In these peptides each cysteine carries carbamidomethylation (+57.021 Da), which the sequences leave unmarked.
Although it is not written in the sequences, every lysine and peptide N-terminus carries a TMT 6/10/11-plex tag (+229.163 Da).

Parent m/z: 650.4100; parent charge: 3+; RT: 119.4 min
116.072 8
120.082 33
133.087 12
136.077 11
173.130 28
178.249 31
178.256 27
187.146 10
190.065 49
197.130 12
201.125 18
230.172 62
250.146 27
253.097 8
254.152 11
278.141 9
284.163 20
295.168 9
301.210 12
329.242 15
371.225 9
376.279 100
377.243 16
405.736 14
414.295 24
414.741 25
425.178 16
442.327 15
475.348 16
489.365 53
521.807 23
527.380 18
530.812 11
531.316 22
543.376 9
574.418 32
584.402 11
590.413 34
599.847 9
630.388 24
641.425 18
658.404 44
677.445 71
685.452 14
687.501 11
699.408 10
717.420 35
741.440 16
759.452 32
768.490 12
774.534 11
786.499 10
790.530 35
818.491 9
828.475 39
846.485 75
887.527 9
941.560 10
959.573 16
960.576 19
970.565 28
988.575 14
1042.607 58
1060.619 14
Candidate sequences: {"VLTDTSLTVLSTLK": "99%"}
Theoretical neutral mass: 1948.1862 Da
Bonds covered: 13 of 13
Source protein: DUF3893 domain-containing protein (Dhaf_0647, B8FVS6)
Taxon: Desulfitobacterium hafniense
Neutral mass: 1948.208 Da
Cleavage: one end was not made by the enzyme
Residues whose order the peaks leave open: none
Peaks accounted for: 376.28 y1; 846.49 b6; 677.45 y4; 230.17 whole tag; 1042.61 b8-H2O; 489.37 y2; 658.40 b4; 828.48 b6-H2O; 790.53 y5; 590.41 y3; 759.45 b5; 173.13 internal SL-CO; 960.58 b7 isotope; 201.13 internal SL; 959.57 b7; 741.44 b5-H2O; 442.33 b2; 329.24 b1; 1060.62 b8; 941.56 b7-H2O; 543.38 b3; 818.49 a6

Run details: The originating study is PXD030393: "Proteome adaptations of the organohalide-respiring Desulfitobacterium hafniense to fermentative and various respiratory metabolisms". Sample from Desulfitobacterium hafniense DCB-2. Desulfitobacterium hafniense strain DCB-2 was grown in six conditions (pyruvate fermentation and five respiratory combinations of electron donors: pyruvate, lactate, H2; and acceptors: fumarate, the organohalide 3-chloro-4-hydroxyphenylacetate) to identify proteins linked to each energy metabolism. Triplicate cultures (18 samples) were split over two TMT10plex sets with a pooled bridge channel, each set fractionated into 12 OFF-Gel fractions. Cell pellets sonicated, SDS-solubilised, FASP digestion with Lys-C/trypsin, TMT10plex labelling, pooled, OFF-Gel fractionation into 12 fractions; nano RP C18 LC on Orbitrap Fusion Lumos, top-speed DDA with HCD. Sample details: strain: DCB-2; material: cells; extract: OFF-Gel peptide fraction; fraction: 07. The digestion used trypsin. Tandem mass spectra were obtained on Orbitrap Fusion Lumos by means of HCD fragmentation.